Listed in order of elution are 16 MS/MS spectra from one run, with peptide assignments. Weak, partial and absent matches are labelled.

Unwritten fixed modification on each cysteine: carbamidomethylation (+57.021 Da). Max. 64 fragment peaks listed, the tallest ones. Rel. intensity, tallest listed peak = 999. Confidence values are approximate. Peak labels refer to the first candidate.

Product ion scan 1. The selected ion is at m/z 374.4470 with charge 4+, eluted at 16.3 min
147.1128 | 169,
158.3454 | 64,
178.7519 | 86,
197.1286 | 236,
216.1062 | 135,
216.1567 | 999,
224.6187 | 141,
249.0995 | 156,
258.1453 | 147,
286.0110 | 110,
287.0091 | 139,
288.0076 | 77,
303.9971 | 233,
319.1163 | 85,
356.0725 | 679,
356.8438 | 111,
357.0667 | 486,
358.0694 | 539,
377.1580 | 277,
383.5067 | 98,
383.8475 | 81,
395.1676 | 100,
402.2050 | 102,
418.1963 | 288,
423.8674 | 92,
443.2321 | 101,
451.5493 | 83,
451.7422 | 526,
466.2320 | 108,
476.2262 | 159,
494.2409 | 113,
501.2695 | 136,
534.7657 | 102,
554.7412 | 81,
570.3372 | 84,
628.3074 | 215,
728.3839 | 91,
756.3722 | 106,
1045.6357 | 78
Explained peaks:
mz,ion
451.7422,y7++
377.1580,b3-H2O
147.1128,y1
476.2262,b4-H2O
249.0995,b2-H2O
258.1453,y2-NH3
501.2695,y8++
494.2409,b4
402.2050,y6++
443.2321,y7-NH3++
395.1676,b3
Candidates:
1. EHQVVVRNEEQK	0.90
Calculated monoisotopic mass: 1493.7587 Da | Neutral mass: 1493.759 Da

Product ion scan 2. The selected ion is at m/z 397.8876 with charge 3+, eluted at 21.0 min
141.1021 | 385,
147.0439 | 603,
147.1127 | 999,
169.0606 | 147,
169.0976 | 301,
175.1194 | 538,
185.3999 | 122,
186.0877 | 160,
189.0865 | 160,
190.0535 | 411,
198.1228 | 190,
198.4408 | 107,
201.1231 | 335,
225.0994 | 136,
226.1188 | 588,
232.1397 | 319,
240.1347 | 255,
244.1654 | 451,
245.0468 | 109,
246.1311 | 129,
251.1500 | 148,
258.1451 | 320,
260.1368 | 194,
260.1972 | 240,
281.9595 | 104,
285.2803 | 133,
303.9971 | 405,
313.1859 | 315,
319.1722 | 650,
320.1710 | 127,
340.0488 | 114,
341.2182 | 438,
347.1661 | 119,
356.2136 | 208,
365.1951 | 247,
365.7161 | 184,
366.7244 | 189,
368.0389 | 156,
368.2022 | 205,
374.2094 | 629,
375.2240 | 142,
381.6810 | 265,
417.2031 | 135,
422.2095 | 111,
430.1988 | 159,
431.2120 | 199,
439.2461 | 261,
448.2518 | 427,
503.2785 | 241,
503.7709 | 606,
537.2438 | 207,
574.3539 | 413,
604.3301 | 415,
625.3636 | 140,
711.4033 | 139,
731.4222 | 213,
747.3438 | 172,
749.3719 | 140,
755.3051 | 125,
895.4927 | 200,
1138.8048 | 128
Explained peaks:
mz,ion
147.1127,y1
374.2094,y11+++
503.7709,y10-NH3++
244.1654,y5++
341.2182,internal GAVL
448.2518,y9++
574.3539,y6
141.1021,a2
169.0976,b2
381.6810,b8++
439.2461,y9-H2O++
503.2785,y10-H2O++
260.1972,y2
356.2136,y7++
537.2438,internal PSHSGA
895.4927,y9
711.4033,y7
417.2031,b9++
Candidates:
1. APQPSHSGAVLK	0.99
Calculated monoisotopic mass: 1190.6408 Da | Neutral mass: 1190.641 Da

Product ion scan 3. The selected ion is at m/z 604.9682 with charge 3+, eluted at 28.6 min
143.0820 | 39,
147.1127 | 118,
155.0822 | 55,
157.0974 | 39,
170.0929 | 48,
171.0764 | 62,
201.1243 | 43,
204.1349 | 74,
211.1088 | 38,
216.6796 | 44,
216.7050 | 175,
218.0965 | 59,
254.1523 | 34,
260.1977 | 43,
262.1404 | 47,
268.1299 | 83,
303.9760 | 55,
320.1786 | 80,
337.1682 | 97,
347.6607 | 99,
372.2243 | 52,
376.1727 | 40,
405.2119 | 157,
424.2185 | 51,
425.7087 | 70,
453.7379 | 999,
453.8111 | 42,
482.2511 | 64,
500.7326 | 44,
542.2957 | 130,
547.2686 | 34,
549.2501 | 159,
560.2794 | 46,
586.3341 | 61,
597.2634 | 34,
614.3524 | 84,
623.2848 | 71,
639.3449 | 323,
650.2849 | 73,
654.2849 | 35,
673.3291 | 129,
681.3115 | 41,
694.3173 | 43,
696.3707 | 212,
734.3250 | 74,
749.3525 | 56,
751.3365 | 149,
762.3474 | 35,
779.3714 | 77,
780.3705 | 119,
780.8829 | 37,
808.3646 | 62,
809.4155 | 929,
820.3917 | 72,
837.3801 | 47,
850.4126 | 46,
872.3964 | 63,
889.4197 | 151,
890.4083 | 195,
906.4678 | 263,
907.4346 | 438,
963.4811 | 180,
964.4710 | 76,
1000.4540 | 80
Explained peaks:
mz,ion
963.4811,b8
425.7087,b7++
482.2511,b8++
749.3525,b6
850.4126,b7
Candidates:
1. YDNLSRTIM(+15.99)ASIQER	0.60
Neutral mass: 1811.883 Da

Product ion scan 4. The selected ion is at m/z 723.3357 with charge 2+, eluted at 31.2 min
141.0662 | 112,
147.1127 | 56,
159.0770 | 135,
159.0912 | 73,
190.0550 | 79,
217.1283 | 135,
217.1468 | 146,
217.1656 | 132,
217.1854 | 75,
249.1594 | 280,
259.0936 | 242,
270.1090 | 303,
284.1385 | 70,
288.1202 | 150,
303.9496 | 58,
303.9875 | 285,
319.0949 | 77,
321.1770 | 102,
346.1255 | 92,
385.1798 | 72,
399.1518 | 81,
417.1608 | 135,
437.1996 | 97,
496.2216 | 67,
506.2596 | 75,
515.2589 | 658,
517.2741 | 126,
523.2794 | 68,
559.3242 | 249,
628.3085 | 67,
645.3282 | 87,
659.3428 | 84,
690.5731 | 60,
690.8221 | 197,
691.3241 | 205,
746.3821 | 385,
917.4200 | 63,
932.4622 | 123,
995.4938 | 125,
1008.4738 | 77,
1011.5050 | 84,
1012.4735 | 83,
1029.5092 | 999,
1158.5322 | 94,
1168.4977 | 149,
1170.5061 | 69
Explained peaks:
mz,ion
1029.5092,y8
515.2589,y8++
746.3821,y6
270.1090,b3-H2O
259.0936,internal EE
288.1202,b3
159.0770,b2
417.1608,b4
517.2741,y4
932.4622,y7
141.0662,b2-H2O
1158.5322,y9
346.1255,internal SEE
645.3282,y5
1011.5050,y8-H2O
1012.4735,y8-NH3
399.1518,b4-H2O
506.2596,y8-H2O++
159.0912,immonium W
284.1385,internal PW
628.3085,y5-NH3
147.1127,y1
Candidates:
1. ASEEPWTQNQQK	0.99
Calculated monoisotopic mass: 1444.6583 Da | Neutral mass: 1444.657 Da

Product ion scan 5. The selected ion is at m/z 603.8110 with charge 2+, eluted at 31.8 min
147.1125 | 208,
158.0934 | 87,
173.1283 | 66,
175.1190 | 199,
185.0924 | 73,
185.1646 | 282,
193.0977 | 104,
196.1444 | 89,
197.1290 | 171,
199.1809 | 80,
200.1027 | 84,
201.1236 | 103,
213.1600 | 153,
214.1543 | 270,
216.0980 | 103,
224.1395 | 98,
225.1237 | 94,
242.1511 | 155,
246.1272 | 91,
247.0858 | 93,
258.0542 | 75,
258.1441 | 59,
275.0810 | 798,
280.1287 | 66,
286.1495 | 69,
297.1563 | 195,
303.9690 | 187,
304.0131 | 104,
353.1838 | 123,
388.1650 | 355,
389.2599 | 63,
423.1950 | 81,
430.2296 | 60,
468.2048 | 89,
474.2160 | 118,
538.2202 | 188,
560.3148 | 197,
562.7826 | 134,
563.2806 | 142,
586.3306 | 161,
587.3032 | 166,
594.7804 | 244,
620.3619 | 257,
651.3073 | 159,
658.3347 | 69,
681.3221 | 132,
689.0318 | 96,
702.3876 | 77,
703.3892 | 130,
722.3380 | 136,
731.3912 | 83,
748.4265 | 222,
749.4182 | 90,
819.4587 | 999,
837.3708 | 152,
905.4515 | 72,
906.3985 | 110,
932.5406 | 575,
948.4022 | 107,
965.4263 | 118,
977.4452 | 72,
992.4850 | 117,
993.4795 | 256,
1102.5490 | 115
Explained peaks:
mz,ion
819.4587,y8
275.0810,b2
932.5406,y9
388.1650,b3
620.3619,y6
748.4265,y7
147.1125,y1
247.0858,a2
731.3912,y7-NH3
258.0542,b2-NH3
Candidates:
1. NCIAQTSSVVK	0.99
Calculated monoisotopic mass: 1205.6074 Da | Neutral mass: 1205.607 Da
Probable co-eluting peptide: QIQDAIDM(+15.99)EK, 2+, precursor 603.79. Ions: b2 242.1511, y4 538.2202, y6 722.3380, y7 837.3708, y8 965.4263

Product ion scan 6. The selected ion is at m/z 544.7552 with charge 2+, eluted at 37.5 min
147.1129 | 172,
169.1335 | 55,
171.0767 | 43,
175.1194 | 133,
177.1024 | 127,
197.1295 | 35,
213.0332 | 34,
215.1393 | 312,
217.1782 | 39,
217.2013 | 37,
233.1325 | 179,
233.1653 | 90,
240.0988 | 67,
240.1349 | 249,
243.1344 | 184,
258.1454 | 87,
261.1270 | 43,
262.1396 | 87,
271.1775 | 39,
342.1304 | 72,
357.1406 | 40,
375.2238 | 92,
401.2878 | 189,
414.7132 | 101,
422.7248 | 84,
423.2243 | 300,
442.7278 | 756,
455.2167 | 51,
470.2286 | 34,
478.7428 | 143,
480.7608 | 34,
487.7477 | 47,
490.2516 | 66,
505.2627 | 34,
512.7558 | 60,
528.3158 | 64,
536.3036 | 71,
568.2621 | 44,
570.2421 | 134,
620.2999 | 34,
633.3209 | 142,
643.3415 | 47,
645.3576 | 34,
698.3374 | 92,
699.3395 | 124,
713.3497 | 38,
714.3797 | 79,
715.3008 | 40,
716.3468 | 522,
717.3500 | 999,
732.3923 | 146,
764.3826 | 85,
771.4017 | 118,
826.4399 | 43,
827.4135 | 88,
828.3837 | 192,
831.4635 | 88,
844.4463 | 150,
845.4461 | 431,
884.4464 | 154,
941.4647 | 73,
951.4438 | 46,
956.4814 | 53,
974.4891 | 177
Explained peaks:
mz,ion
828.3837,y6
233.1325,a2
147.1129,y1
258.1454,y2-H2O
764.3826,y6-CH4SO
941.4647,y7
512.7558,prec-CH4SO++
568.2621,y4
261.1270,b2
715.3008,y5
197.1295,b2-CH4SO
Candidates:
1. M(+15.99)ILM(+15.99)YEEK	0.90
Calculated monoisotopic mass: 1087.4930 Da | Neutral mass: 1087.496 Da

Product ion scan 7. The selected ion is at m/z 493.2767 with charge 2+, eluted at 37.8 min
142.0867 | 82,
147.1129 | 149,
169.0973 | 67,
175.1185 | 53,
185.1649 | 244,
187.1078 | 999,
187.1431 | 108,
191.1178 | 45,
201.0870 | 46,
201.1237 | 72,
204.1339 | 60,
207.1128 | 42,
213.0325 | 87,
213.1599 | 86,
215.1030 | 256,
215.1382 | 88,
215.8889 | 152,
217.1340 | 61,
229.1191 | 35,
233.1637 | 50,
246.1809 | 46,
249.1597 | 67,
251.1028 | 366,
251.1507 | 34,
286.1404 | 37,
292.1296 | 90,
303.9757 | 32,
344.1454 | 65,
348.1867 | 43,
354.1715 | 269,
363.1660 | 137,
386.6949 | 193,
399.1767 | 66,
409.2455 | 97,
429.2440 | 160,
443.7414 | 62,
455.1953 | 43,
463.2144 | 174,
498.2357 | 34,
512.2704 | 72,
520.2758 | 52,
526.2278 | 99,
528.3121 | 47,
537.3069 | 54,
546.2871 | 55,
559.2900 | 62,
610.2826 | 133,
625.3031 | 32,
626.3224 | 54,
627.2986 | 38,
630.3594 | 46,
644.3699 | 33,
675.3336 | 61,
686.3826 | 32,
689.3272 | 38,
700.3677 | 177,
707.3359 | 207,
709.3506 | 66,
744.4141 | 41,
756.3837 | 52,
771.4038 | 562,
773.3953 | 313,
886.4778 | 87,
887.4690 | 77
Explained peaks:
mz,ion
773.3953,y6
185.1649,a2
147.1129,y1
886.4778,y7
213.1599,b2
443.7414,y7++
626.3224,y5
Candidates:
1. VLFNHIDK	0.90
Calculated monoisotopic mass: 984.5393 Da | Neutral mass: 984.539 Da

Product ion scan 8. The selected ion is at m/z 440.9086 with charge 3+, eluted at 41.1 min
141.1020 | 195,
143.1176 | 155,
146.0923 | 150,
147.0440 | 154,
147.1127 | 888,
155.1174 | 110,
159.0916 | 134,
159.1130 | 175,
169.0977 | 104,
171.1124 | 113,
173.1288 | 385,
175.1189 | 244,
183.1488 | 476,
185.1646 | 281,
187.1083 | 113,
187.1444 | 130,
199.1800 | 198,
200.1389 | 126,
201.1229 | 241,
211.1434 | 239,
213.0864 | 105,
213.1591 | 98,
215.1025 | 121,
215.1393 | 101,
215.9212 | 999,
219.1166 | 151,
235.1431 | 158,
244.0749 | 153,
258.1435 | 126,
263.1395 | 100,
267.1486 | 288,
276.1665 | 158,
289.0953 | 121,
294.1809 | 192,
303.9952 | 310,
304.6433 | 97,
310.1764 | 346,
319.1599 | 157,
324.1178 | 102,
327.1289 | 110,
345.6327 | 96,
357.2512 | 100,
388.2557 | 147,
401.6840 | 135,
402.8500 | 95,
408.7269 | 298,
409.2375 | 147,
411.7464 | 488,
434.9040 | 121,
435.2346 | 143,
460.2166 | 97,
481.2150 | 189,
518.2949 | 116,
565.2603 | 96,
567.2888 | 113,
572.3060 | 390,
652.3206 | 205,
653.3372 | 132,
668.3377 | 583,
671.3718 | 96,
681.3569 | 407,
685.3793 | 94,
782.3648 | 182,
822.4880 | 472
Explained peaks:
mz,ion
147.1127,y1
411.7464,y7++
822.4880,y7
388.2557,y3
435.2346,prec-NH3+++
401.6840,b7-H2O++
258.1435,y2-NH3
434.9040,prec-H2O+++
289.0953,b2
Candidates:
1. QCPIPSHIIQK	0.90
Calculated monoisotopic mass: 1319.7020 Da | Neutral mass: 1319.704 Da

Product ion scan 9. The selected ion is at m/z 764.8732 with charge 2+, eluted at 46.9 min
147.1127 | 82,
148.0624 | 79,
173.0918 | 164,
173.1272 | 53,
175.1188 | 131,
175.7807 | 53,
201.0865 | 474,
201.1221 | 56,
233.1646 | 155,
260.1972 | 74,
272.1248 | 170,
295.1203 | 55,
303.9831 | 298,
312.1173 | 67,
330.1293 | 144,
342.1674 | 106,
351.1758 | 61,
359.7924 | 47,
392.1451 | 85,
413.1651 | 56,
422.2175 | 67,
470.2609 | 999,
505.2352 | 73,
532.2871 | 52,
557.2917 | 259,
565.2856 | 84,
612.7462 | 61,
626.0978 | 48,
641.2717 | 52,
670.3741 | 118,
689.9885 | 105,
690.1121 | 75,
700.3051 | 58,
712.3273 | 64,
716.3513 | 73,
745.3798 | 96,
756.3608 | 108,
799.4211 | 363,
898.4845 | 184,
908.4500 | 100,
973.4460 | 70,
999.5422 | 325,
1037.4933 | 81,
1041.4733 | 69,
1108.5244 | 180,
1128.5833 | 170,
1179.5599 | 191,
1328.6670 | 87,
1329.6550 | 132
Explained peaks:
mz,ion
470.2609,y4
201.0865,b2
799.4211,y7
999.5422,y9
557.2917,y5
898.4845,y8
1128.5833,y10
272.1248,b3
173.0918,a2
330.1293,internal EAE
670.3741,y6
756.3608,prec-NH3++
1328.6670,y12
147.1127,y1
1041.4733,b10-H2O
312.1173,internal EAE-H2O
201.1221,internal TV
173.1272,internal TV-CO
Candidates:
1. AEAEETVELSPPEK	0.99
Calculated monoisotopic mass: 1527.7304 Da | Neutral mass: 1527.732 Da

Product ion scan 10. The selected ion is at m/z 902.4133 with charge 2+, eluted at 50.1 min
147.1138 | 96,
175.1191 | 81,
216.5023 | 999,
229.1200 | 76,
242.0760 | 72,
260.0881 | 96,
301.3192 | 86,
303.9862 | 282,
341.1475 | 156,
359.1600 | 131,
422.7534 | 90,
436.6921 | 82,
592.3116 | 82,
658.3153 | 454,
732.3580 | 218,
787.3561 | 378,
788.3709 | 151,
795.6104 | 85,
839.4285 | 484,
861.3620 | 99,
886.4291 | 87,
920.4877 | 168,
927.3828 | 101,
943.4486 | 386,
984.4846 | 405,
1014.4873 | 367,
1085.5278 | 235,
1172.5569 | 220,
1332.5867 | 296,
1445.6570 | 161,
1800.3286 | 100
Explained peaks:
mz,ion
658.3153,y5
943.4486,y8
787.3561,y6
1014.4873,y9
1332.5867,y12
1085.5278,y10
1172.5569,y11
1445.6570,y13
341.1475,b4-H2O
359.1600,b4
260.0881,b3
886.4291,y7
175.1191,y1
229.1200,internal VE
242.0760,b3-H2O
Candidates:
1. DGSVLCSAAGVEPQEER	0.99
Calculated monoisotopic mass: 1802.8105 Da | Neutral mass: 1802.812 Da

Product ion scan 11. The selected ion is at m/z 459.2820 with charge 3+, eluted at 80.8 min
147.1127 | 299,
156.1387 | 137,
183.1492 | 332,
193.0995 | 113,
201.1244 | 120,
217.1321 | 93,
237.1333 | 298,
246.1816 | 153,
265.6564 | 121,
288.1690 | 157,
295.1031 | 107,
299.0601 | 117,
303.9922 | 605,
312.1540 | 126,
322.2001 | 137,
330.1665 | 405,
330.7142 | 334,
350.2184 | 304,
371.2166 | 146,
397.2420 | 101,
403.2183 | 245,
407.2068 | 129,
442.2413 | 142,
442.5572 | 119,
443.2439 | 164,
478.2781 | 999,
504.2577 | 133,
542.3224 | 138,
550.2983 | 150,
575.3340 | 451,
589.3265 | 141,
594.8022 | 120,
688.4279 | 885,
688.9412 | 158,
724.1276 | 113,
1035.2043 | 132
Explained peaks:
mz,ion
478.2781,b4
688.4279,y6
575.3340,b5
330.1665,internal ITD
350.2184,b3
147.1127,y1
237.1333,b2
288.1690,b5++
246.1816,y2
312.1540,internal ITD-H2O
Candidates:
1. VHIQPIITDLVK	0.99
Calculated monoisotopic mass: 1374.8235 Da | Neutral mass: 1374.824 Da

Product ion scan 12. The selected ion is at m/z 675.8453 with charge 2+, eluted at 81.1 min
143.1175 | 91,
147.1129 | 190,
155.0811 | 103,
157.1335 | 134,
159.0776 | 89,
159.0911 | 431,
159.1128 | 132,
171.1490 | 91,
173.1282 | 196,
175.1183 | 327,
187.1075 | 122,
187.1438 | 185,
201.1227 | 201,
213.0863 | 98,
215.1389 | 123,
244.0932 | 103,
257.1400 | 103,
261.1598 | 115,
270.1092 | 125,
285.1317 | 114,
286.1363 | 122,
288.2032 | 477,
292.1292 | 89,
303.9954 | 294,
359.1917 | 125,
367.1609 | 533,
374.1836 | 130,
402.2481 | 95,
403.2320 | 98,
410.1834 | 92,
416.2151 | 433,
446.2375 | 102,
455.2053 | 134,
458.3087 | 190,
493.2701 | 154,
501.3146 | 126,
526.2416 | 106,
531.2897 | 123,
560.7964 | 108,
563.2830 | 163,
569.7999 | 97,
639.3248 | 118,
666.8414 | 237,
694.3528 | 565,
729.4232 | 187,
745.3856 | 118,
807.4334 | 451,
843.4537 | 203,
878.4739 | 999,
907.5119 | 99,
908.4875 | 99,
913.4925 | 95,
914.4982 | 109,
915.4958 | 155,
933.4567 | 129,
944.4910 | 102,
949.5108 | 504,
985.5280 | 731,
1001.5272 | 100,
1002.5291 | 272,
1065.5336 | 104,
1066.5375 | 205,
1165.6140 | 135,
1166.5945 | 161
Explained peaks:
mz,ion
878.4739,y7
694.3528,y5
949.5108,y8
288.2032,y2
807.4334,y6
159.0911,immonium W
175.1183,y1
666.8414,prec-H2O++
455.2053,b5-H2O
531.2897,y4
639.3248,b7-H2O
526.2416,b6-H2O
403.2320,y3
Candidates:
1. AGSWAAIYQDIR	0.99
Calculated monoisotopic mass: 1349.6728 Da | Neutral mass: 1349.676 Da

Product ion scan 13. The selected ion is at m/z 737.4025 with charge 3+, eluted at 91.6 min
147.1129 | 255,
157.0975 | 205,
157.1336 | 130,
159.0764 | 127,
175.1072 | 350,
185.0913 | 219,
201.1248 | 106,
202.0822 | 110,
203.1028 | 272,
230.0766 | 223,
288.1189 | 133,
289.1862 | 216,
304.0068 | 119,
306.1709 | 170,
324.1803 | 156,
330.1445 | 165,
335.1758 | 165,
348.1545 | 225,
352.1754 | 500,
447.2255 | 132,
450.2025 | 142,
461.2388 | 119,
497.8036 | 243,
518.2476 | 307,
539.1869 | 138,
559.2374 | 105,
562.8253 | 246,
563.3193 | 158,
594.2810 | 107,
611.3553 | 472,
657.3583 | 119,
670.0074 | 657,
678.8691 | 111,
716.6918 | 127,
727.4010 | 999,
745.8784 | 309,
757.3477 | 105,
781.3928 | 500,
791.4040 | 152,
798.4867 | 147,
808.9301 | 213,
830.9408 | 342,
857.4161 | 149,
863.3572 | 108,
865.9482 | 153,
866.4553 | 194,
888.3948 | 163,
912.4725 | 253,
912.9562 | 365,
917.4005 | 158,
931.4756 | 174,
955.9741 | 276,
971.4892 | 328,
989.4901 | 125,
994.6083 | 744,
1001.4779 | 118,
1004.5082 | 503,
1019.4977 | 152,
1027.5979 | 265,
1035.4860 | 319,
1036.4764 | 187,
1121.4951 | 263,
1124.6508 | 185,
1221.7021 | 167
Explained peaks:
mz,ion
611.3553,y11++
971.4892,b9-H2O
1027.5979,y9
147.1129,y1
562.8253,y10++
1124.6508,y10
1221.7021,y11
157.1336,a2
989.4901,b9
Candidates:
1. ALSM(+15.99)TLVQEPPPLSTVVHFK	0.60
Neutral mass: 2209.186 Da

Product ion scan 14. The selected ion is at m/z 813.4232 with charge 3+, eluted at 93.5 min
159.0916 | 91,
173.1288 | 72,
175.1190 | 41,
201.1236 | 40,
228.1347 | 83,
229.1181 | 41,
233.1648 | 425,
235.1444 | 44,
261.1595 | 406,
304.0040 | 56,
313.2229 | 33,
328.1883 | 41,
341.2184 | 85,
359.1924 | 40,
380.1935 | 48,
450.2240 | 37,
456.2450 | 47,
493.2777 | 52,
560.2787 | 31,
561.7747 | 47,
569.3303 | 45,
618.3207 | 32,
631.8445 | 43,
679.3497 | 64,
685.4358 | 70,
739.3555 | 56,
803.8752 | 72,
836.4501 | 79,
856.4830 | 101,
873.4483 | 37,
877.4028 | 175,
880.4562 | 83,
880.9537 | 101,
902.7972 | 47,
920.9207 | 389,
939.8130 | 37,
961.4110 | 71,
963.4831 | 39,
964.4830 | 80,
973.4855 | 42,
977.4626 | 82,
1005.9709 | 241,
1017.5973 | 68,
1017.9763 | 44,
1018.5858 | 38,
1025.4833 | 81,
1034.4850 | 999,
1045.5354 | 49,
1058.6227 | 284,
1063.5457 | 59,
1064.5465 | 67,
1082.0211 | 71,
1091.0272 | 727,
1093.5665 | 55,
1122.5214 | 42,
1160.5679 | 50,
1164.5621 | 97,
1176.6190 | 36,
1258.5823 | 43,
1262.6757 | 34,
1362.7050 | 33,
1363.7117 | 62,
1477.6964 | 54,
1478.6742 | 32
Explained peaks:
mz,ion
880.9537,y16++ M+1
159.0916,immonium W
880.4562,y16++
964.4830,y17-H2O++
836.4501,y6
679.3497,b5
1363.7117,y12-NH3
1093.5665,y9
493.2777,b4
380.1935,b3
973.4855,y17++
1362.7050,y12-H2O
Candidates:
1. IEHLWPQGPSTVDAAFLWDKK	0.90
Calculated monoisotopic mass: 2437.2430 Da | Neutral mass: 2437.248 Da
Probable co-eluting peptide: DLVQLPVVTSSTIVR, 2+, precursor 813.98. Ions: y1 175.1190, b2 229.1181, b3 328.1883, b4 456.2450, b5 569.3303, y10 1058.6227

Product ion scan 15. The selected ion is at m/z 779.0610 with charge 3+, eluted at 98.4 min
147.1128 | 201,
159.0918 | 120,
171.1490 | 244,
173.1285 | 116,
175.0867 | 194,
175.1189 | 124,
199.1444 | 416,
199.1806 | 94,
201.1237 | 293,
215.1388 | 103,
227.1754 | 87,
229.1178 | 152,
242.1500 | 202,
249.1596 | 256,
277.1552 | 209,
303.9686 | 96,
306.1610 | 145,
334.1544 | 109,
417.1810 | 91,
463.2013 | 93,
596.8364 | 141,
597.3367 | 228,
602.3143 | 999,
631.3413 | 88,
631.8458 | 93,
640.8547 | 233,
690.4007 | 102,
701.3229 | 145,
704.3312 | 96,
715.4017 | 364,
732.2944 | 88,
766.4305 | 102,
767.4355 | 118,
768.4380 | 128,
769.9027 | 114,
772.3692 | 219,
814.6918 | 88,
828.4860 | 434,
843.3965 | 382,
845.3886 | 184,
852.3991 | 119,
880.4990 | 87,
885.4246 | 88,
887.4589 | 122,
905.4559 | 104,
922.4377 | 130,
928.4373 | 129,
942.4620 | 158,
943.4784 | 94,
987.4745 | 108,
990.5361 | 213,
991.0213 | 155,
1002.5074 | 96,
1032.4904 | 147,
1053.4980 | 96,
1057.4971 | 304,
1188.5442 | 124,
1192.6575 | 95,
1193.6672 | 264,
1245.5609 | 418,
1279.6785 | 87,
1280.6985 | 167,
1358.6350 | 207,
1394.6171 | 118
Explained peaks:
mz,ion
602.3143,y6
828.4860,y8
715.4017,y7
249.1596,a2
277.1552,b2
147.1128,y1
887.4589,b8-H2O
1394.6171,b12
905.4559,b8
Candidates:
1. IYEGSILEVDCDILIPAASEK	0.90
Calculated monoisotopic mass: 2334.1665 Da | Neutral mass: 2334.161 Da

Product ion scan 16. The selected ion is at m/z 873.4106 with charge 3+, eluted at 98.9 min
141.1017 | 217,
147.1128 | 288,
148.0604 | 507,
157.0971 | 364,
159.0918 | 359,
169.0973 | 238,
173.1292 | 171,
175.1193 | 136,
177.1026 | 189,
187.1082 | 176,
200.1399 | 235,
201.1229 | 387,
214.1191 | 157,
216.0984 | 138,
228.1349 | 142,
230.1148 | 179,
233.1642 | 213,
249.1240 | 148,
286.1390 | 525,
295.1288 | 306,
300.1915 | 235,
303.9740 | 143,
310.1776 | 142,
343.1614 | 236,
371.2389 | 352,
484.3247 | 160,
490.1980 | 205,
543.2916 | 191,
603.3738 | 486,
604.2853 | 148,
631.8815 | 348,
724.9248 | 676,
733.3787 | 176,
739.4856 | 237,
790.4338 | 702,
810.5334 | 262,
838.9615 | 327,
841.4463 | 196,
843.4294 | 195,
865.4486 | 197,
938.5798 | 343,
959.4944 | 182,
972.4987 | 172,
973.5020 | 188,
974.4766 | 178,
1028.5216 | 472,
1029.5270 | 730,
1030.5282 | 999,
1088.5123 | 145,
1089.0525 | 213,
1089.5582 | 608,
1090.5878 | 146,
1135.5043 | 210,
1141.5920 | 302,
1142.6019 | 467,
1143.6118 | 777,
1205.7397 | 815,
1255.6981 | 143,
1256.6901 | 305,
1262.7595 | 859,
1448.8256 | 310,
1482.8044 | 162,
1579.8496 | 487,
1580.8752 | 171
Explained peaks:
mz,ion
286.1390,b3
148.0604,y1
157.0971,b2
159.0918,immonium W
295.1288,y2
1135.5043,y10
Candidates:
1. GVEIEGPLSAETNWDIAHM(+15.99)ISGFE	0.60
Neutral mass: 2617.210 Da

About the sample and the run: The sample analysed here came from Bos taurus. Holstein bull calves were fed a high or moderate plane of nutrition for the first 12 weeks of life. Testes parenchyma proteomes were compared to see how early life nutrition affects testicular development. Testis tissue homogenized, digested with PreOmics iST kit; label-free DDA on Q Exactive HF-X with M-Class UPLC, C18 column, 85 min gradient. Experimental condition: material: testes parenchyma. Protein digestion was performed with trypsin. Fragmented by HCD.